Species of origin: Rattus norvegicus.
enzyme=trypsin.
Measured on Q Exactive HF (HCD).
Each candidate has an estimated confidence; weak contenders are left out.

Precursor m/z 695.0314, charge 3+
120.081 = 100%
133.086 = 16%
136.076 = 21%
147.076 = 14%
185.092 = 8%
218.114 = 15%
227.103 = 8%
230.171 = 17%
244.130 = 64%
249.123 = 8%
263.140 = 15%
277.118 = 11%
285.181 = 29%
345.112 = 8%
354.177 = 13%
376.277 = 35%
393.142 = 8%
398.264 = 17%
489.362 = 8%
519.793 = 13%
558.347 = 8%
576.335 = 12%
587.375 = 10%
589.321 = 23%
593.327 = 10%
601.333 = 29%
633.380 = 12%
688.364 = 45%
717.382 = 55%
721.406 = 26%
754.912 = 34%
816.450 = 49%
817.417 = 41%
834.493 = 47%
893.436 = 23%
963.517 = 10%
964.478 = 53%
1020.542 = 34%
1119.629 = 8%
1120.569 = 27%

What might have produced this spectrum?
[TMT6plex]-MIDQVFGVFESPELSR
Confidence in the match: 99%
Not ruled out: none

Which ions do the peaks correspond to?
601.333,y5+
688.364,y6+
817.417,y7+
964.478,y8+
1120.569,y10+
589.321,b3+
717.382,b4+
816.450,b5+
963.517,b6+
1020.542,b7+
244.130,y4-NH3++
185.092,int SP
227.103,int PE
249.123,int FE-CO
277.118,int FE
120.081,imm(F)
230.171,whole tag